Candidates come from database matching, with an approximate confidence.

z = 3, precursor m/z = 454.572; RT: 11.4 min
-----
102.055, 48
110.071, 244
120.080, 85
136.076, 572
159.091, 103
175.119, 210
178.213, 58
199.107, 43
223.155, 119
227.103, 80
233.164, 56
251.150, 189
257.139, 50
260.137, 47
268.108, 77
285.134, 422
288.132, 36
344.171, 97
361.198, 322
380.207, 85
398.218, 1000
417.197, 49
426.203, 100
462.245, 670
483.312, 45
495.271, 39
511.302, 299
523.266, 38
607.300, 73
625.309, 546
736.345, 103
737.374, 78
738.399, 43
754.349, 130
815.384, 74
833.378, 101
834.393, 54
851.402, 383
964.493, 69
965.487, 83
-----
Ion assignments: y_1 (175.119); y_2 (361.198); y_3 (462.245); y_4 (625.309); y_5 (754.349); y_6 (851.402); y_6++ (426.203); y_7 (964.493); b_3 (398.218); b_4 (511.302); y_2-NH3 (344.171); y_4-H2O (607.300); y_5-H2O (736.345); y_6-H2O++ (417.197); b_3-H2O (380.207); a_2 (233.164); internal PE-CO (199.107); internal HL-CO (223.155); internal PE (227.103); internal HL (251.150); internal FH-CO (257.139); internal TW-CO (260.137); internal FH (285.134); internal TW (288.132); internal FHLP (495.271); immonium E (102.055); immonium H (110.071); immonium F (120.080); immonium Y (136.076); immonium W (159.091)
Candidates, best first:
1. LFHLPEYTWR | almost certain, 99%
Formula: C67H92N16O15
Bond coverage: 7 of 9
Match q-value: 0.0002
Precursor neutral mass: 1360.694 Da

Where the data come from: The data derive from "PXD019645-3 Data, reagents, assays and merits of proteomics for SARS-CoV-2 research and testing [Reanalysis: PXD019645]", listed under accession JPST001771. Conditions of this sample: material: cells. The protease here was trypsin. Mass spectrometer used: Orbitrap Fusion Lumos.